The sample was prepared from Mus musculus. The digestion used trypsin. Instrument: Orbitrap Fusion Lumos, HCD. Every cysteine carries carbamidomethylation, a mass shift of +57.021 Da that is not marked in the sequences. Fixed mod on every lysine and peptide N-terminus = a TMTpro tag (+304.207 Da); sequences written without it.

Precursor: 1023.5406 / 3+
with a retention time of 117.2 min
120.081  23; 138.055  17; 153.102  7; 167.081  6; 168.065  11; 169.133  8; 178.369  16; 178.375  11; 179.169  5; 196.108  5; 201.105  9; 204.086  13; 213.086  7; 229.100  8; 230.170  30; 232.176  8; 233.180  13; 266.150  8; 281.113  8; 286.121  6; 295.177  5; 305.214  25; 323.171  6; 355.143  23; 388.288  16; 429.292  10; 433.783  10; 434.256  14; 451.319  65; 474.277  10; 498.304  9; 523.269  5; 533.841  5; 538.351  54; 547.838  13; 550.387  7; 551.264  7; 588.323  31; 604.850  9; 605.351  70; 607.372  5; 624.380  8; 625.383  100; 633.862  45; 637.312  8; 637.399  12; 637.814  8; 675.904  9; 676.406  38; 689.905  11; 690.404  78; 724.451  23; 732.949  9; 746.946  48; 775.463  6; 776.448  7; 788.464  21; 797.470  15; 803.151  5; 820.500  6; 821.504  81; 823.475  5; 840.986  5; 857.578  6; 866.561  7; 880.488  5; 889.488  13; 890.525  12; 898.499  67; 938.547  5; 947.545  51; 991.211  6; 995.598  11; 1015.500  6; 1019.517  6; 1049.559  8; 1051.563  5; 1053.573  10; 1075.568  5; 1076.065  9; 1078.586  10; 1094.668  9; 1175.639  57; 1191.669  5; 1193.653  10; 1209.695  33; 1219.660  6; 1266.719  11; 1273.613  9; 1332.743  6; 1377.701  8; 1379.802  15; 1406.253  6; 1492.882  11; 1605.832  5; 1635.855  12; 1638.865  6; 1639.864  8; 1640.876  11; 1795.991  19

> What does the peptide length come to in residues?
It contains 20 residues.

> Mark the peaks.
201.105: int. PM-CO, 213.086: int. DP, 229.100: int. PM, 286.121: int. PMG, 305.214: tag ion, 433.783: b2++, 434.256: b1, 451.319: y1, 474.277: y7-H3PO4++, 498.304: b3++, 523.269: y7++, 538.351: y2, 547.838: b4++, 588.323: y9-H3PO4++, 605.351: b5++, 607.372: y3-H2O, 625.383: y3, 633.862: b6++, 637.312: y9++, 637.814: y9++ isotope, 690.404: b7++, 724.451: y4, 746.946: b8++, 776.448: int. KEVD, 788.464: b9-H2O++, 797.470: b9++, 821.504: y5, 840.986: b10++, 866.561: b2, 889.488: b11-H2O++, 890.525: y6-H3PO4, 898.499: b11++, 947.545: y7-H3PO4, 995.598: b3, 1075.568: b15-H3PO4++, 1076.065: b15-H3PO4++ isotope, 1078.586: y8-H3PO4, 1094.668: b4, 1175.639: y9-H3PO4, 1209.695: b5, 1266.719: b6, 1273.613: y9, 1377.701: y11-H3PO4, 1379.802: b7, 1492.882: b8, 1795.991: b11

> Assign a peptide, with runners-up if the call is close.
EKEVDGLLTSDPMGS[Phospho]PVSSK (99%)

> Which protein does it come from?
Ataxin-2-like protein (Atxn2l, Q7TQH0), residues 583 to 602.

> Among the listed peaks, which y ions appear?
y1, y2, y3, y4, y5, y7 and y9.

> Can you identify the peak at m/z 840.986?
m/z 840.986 is labelled b10++, which refers to the first 10 residues (EKEVDGLLTS), charge 2+.